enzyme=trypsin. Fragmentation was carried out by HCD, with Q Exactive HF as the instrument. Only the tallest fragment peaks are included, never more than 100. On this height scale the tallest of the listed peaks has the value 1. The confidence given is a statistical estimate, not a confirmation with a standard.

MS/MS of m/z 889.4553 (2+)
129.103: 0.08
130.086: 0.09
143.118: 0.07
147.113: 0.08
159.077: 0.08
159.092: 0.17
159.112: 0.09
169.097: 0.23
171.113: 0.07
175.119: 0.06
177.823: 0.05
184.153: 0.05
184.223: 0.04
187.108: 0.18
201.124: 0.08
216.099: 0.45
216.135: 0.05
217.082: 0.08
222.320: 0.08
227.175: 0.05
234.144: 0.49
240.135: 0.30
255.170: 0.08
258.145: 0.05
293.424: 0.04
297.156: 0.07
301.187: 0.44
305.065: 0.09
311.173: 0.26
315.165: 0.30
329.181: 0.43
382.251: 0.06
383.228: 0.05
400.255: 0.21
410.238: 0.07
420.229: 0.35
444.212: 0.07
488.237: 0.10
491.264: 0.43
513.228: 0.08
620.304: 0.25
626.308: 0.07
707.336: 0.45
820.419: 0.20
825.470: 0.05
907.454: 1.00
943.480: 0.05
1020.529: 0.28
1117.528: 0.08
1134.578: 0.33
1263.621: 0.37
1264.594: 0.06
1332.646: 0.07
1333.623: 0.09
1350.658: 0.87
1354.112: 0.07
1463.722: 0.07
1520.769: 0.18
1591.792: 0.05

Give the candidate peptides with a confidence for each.
VSAGLSENLSLSEAWSK
Reliability: 99%

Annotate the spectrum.
129.10 → y1-H2O+
130.09 → y1-NH3+
143.12 → internal GL-CO
147.11 → y1+
159.08 → internal SA
159.09 → immonium W
159.11 → a2+
169.10 → b2-H2O+
171.11 → internal GL
187.11 → b2+
201.12 → internal LS
216.10 → internal SAG
216.14 → y2-H2O+
217.08 → internal SE
234.14 → y2+
240.14 → b3-H2O+
258.15 → b3+
297.16 → b4-H2O+
315.17 → b4+
329.18 → internal SAGL
410.24 → b5-H2O+
420.23 → y3+
444.21 → internal LSEN
491.26 → y4+
620.30 → y5+
626.31 → b7-H2O+
707.34 → y6+
820.42 → y7+
907.45 → y8+
1020.53 → y9+
1134.58 → y10+
1263.62 → y11+
1332.65 → y12-H2O+
1333.62 → y12-NH3+
1350.66 → y12+
1463.72 → y13+
1520.77 → y14+
1591.79 → y15+

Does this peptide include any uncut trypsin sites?
None.

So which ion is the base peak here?
The m/z 907.454 peak is y8+, meaning the last 8 residues (SLSEAWSK), charge 1+.